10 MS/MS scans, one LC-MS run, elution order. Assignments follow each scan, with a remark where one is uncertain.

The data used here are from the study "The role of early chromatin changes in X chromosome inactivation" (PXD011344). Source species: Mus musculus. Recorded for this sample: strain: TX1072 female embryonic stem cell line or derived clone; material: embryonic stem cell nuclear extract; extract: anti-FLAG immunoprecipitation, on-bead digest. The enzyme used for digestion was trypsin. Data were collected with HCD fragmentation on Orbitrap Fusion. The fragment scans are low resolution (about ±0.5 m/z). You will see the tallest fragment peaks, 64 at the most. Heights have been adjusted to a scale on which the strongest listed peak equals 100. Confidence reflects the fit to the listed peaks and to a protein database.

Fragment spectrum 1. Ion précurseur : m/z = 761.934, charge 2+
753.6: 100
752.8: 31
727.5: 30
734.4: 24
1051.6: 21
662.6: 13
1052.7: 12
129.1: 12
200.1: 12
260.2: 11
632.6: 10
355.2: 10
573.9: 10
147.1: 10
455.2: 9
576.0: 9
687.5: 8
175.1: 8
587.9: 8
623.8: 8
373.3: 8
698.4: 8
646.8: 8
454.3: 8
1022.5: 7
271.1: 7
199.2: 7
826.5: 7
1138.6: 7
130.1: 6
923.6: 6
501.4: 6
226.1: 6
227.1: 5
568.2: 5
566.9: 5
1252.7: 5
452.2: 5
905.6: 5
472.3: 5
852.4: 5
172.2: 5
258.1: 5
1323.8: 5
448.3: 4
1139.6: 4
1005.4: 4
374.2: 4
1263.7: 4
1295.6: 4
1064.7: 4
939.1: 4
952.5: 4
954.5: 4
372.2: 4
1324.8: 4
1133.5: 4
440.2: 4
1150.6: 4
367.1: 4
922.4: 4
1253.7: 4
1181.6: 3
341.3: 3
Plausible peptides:
- QAANSPKVPEQLLK | 99%
Theoretical neutral mass: 1521.8515 Da | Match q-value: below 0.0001 | From protein: Signal-induced proliferation-associated 1-like protein 2 (Sipa1l2, Q80TE4) | Position in protein: 585-598 | Organism: Mus musculus | Order taken from the database: Q1-A2, P6-K7, P9-E10
Peak identities: 129.1: y1-H2O+; 147.1: y1+; 172.2: a2+; 200.1: b2+; 260.2: y2+; 271.1: b3+; 373.3: y3+; 454.3: b5-H2O+; 455.2: b5-NH3+; 472.3: b5+; 501.4: y4+; 576.0: b11++; 632.6: b12++; 662.6: y12++; 727.5: y6+; 752.8: prec-H2O++; 826.5: y7+; 1022.5: b10+; 1051.6: y9+; 1052.7: y9+ iso1; 1133.5: b11-NH3+; 1138.6: y10+; 1139.6: y10+ iso1; 1150.6: b11+; 1252.7: y11+; 1253.7: y11+ iso1; 1263.7: b12+; 1323.8: y12+; 1324.8: y12+ iso1

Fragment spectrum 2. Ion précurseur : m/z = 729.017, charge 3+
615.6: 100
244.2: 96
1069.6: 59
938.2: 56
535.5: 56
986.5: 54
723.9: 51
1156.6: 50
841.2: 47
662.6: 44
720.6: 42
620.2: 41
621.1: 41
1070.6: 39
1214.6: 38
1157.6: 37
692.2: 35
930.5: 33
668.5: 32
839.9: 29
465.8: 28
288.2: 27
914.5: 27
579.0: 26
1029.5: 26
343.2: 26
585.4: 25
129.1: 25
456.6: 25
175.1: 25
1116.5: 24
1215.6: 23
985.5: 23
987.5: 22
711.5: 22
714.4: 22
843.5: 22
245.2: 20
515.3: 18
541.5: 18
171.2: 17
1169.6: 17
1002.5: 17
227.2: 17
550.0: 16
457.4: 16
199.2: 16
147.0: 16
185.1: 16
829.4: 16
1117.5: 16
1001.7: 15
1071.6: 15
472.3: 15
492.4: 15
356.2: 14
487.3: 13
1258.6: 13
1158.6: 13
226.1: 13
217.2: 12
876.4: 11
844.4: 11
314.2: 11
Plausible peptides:
- ERVENSNTVSPEEELEPAR | 99%
Theoretical neutral mass: 2184.0295 Da | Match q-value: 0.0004 | From protein: Protein MCM10 homolog (Mcm10, Q0VBD2) | Position in protein: 708-726 | Organism: Mus musculus | Order taken from the database: E1-N7, P11-E12, P17-A18
Peak identities: 175.1: y1+; 343.2: y3+; 465.8: b8++; 472.3: y4+; 515.3: b9++; 535.5: y9++; 550.0: b10-H2O++; 579.0: y10++; 585.4: y5+; 714.4: y6+; 829.4: b7+; 843.5: y7+; 844.4: y7+ iso1; 930.5: b8+; 1029.5: b9+; 1069.6: y9+; 1070.6: y9+ iso1; 1116.5: b10+; 1117.5: b10+ iso1; 1156.6: y10+; 1157.6: y10+ iso1

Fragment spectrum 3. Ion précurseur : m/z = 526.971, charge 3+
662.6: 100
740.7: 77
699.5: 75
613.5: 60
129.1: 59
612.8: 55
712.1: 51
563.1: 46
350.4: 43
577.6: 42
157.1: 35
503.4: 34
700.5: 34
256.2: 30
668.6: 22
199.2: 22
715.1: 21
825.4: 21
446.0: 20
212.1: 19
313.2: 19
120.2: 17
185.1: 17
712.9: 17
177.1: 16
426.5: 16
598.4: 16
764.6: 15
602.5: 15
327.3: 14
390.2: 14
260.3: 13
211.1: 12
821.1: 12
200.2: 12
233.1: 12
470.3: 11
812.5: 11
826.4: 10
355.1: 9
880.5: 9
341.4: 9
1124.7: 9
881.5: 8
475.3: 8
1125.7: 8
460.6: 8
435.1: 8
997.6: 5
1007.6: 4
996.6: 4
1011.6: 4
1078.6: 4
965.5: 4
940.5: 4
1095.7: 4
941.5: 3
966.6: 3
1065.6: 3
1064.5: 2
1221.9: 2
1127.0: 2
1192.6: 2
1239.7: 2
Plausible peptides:
- GVSPNPSKIPVLSQR | 99%
Theoretical neutral mass: 1577.8889 Da | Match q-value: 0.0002 | From protein: Tastin (Troap, B7ZNG4) | Position in protein: 14-28 | Organism: Mus musculus | Order taken from the database: G1-V2, P6-S7, S13-R15
Peak identities: 129.1: a2+; 157.1: b2+; 313.2: a4+; 341.4: b4+; 350.4: y6++; 390.2: y3+; 446.0: y12+++; 475.3: y13+++; 503.4: y4+; 563.1: y10++; 602.5: y5+; 668.6: y12++; 699.5: y6+; 700.5: y6+ iso1; 712.1: y13++; 812.5: y7+; 880.5: b9+; 940.5: y8+; 1124.7: y10+

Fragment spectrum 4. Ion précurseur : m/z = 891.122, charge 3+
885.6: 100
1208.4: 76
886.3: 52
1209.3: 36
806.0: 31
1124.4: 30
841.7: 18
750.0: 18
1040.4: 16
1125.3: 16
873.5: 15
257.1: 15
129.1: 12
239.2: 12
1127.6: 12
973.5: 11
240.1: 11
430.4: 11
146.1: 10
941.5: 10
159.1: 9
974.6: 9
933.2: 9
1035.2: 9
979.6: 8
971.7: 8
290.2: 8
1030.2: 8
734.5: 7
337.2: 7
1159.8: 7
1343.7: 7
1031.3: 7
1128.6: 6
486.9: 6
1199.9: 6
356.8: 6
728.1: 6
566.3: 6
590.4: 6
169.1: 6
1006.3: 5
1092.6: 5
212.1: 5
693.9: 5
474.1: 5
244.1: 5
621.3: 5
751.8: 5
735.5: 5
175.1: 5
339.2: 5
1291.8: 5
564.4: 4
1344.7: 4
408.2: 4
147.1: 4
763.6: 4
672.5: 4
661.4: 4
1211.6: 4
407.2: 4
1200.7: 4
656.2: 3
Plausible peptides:
- QQPAPAHFLPIQSESSTFDRVTSK | 90%
Theoretical neutral mass: 2670.3402 Da | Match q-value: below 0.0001 | From protein: Supervillin (Svil, Q8K4L3) | Position in protein: 313-336 | Organism: Mus musculus | Order taken from the database: P5-H7, F8-L9, P10-Q12, S13-E14, S15-D19, R20-K24
Peak identities: 129.1: y1-H2O+ or b2++; 239.2: b2-H2O+; 257.1: b2+; 337.2: b3-NH3+; 407.2: b4-H2O+; 408.2: b4-NH3+; 430.4: b8-H2O++; 564.4: y10++; 590.4: y5+; 672.5: y12++; 750.0: y20+++; 806.0: y22+++; 841.7: y15++; 971.7: y17++; 973.5: b9-NH3+; 1040.4: y9+ or y18++; 1124.4: y20++; 1127.6: y10+; 1128.6: y10+ iso1; 1159.8: y21++; 1208.4: y22++; 1343.7: y12+; 1344.7: y12+ iso1

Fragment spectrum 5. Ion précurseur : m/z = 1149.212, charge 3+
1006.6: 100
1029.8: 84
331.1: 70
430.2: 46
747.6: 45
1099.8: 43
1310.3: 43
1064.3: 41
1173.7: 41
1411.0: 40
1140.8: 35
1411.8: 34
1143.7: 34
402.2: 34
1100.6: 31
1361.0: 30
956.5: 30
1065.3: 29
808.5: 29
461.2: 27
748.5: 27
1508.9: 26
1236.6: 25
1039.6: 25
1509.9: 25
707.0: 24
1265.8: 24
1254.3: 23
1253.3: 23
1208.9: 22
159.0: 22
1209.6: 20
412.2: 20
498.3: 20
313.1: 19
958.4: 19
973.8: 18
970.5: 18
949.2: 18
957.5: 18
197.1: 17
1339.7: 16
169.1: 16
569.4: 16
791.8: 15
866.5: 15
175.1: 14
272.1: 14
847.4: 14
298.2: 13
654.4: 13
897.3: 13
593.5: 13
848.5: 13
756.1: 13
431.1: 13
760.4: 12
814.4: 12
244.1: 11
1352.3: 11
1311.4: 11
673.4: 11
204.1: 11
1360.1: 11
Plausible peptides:
- SAGDVPVTTSDAFATSGGMAEPGSPKAPVSPDSAQR | 99%
Theoretical neutral mass: 3444.6103 Da | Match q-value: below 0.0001 | From protein: Undifferentiated embryonic cell transcription factor 1 (Utf1, Q6J1H4) | Position in protein: 25-60 | Organism: Mus musculus | Order taken from the database: S1-A2, G3-D4, P6-V7, T9-D11, A12-F13, T15-S16, G17-M19, A20-E21, P22-G23, S24-A27, P28-V29, P31-D32, S33-Q35
Peak identities: 159.0: b2+; 175.1: y1+; 313.1: b4-H2O+; 331.1: b4+; 412.2: b5-H2O+; 430.2: b5+; 431.1: b5+ iso1; 461.2: y4+; 673.4: y6+; 747.6: y15++; 760.4: y7+; 847.4: y17++; 897.3: b10-H2O+; 956.5: y9+; 957.5: y9+ iso1; 970.5: y20++; 1006.6: y31+++; 1064.3: y22++; 1099.8: y23++; 1208.9: y25++; 1236.6: b27-H2O++; 1339.7: y13+; 1360.1: y28++; 1411.0: y29++; 1508.9: y31++

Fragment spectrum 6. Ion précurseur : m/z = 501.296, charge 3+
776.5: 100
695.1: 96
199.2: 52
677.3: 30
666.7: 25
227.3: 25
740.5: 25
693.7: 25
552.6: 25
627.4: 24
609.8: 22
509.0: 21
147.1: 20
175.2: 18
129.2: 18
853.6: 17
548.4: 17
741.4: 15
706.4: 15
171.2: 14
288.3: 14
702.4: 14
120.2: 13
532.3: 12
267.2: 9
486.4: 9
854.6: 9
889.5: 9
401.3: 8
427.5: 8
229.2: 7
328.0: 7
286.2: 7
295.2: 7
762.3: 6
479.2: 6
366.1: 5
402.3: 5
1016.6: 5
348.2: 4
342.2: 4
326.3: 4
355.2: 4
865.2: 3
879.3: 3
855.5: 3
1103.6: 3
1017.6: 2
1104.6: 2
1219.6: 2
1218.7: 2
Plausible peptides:
- LGLDSYLLKPVQR | 99%
Theoretical neutral mass: 1500.8664 Da | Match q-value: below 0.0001 | From protein: Mcf.2 transforming sequence (Mcf2, Q8BLE2) | Position in protein: 724-736 | Organism: Mus musculus | Order taken from the database: K9-Q12
Peak identities: 171.2: b2+; 175.2: y1+; 267.2: b3-NH3+; 286.2: y2-NH3+; 427.5: y7++; 486.4: b5+; 509.0: y8++; 552.6: y9++; 609.8: y10++; 627.4: y5+; 666.7: y11++; 695.1: y12++; 740.5: y6+; 741.4: y6+ iso1; 853.6: y7+; 854.6: y7+ iso1; 1016.6: y8+; 1017.6: y8+ iso1; 1103.6: y9+; 1104.6: y9+ iso1; 1218.7: y10+

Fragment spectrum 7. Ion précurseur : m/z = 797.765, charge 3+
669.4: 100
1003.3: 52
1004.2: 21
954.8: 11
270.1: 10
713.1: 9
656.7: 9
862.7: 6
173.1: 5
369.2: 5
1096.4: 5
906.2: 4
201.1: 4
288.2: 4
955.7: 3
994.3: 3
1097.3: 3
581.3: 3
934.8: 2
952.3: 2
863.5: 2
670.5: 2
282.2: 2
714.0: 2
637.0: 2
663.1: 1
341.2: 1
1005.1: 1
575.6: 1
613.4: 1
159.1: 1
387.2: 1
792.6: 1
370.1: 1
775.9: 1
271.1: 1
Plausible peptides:
- SISVPPSPSDIPPPGPPRPFPPR | 90%
Theoretical neutral mass: 2390.2747 Da | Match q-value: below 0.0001 | From protein: Pleckstrin homology domain-containing family A member 7 (Plekha7, Q3UIL6) | Position in protein: 560-582 | Organism: Mus musculus | Order taken from the database: S1-I2, P8-D10, P12-R23
Peak identities: 173.1: a2+; 201.1: b2+; 270.1: b3-H2O+; 288.2: b3+; 581.3: b6+; 656.7: y12++; 669.4: y19+++; 713.1: y13++; 862.7: y16++; 906.2: y17++; 954.8: y18++; 1003.3: y19++; 1096.4: y21++

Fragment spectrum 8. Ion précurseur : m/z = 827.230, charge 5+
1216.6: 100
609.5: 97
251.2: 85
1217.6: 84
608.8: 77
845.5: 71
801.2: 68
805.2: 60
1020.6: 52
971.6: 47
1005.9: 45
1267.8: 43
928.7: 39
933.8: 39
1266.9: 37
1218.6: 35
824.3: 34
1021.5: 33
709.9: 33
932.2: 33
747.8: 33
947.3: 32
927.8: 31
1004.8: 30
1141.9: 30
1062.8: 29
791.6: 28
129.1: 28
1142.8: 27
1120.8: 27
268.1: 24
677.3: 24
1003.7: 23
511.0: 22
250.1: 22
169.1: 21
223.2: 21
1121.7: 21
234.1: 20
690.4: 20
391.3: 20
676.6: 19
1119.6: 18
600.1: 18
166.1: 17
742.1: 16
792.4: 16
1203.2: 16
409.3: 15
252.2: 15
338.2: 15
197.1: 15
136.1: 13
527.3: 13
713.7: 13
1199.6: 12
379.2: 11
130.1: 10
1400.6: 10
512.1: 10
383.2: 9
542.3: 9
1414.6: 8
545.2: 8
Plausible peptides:
- LHSAPGLDLSKPLTAEMEHVLYEPSTVPVSQDSSNVRK | 90%
Theoretical neutral mass: 4131.0947 Da | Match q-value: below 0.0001 | From protein: Ubiquitin carboxyl-terminal hydrolase 54 (Usp54, Q8BL06) | Position in protein: 1310-1347 | Organism: Mus musculus | Order taken from the database: L1-H2, P5-V20, Y22-E23, P24-V29, S30-Q31, S33-K38
Peak identities: 129.1: y1-H2O+; 136.1: immonium Y; 223.2: a2+; 251.2: b2+; 338.2: b3+; 391.3: b4-H2O+; 409.3: b4+; 511.0: y9++; 545.2: b6-H2O+; 608.8: b12++ or y11++; 690.4: y6+; 709.9: b20+++; 747.8: b21+++; 791.6: b8+ or y21+++; 801.2: y15++; 805.2: y7+; 947.3: y17++; 1003.7: y18++; 1020.6: y9+; 1021.5: y9+ iso1; 1119.6: y10+ or b11+; 1120.8: b21++; 1199.6: y11-NH3+ or b12-NH3+; 1216.6: y11+ or b12+; 1266.9: b23++

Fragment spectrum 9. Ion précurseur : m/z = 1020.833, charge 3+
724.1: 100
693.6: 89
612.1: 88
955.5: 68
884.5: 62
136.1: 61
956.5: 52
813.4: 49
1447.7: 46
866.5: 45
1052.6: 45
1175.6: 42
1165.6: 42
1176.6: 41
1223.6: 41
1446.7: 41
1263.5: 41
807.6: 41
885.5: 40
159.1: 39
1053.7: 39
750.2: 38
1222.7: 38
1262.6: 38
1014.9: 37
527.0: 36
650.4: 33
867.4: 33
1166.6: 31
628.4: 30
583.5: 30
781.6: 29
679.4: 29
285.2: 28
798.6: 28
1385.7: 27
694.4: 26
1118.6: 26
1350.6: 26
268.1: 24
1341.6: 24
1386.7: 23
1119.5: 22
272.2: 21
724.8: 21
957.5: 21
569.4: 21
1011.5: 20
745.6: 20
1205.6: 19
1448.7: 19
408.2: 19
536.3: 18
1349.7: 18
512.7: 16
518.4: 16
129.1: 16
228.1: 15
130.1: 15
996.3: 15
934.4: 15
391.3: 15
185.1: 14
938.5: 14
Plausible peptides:
- GEIGAPGAKGEAGPTGPMGAMGPLGPRGMPGER | 55%
Peak identities: 159.1: a2+; 272.2: a3+; 391.3: b9++; 781.6: b9+ or b18-NH3++; 798.6: y16-H2O++; 807.6: y16++; 884.5: y18++; 938.5: y9-H2O+; 1014.9: prec-H2O+++; 1205.6: y12-H2O+; 1223.6: y12+; 1341.6: b30-H2O++; 1350.6: b16+ or b30++; 1447.7: b17+; 1448.7: b17+ iso1

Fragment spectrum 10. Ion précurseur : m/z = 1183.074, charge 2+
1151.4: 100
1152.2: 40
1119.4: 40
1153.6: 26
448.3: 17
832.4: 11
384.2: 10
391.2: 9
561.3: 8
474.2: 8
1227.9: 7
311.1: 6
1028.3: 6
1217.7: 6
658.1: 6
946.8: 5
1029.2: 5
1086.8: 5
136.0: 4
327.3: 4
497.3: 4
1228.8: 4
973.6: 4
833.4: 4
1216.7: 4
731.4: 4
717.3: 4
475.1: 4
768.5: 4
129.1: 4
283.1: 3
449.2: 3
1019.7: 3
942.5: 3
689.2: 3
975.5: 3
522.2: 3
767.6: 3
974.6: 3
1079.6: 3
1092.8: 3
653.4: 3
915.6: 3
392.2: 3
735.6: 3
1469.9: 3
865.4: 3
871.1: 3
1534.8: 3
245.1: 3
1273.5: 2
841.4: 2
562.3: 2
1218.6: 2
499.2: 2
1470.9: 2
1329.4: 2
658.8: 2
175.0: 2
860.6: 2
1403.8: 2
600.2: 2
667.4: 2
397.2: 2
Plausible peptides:
- M(+15.99)YYSGVDPTKDIFTGLIGPM(+15.99)K | 98%
Theoretical neutral mass: 2364.1382 Da | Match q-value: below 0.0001 | From protein: Ceruloplasmin (Cp, Q61147) | Position in protein: 533-553 | Organism: Mus musculus | Order taken from the database: M1-Y2, S4-V6, D7-D11, I12-T14, G15-I17, P19-K21
Peak identities: 129.1: y1-H2O+; 136.0: immonium Y; 283.1: a2+; 311.1: b2+; 391.2: y3+; 392.2: y3+ iso1; 448.3: y4+; 449.2: y4+ iso1; 474.2: b3+; 475.1: b3+ iso1; 561.3: y5+ or b4+; 600.2: b5-H2O+; 717.3: b6+; 731.4: y7+; 832.4: b7+ or y8+; 1273.5: b11+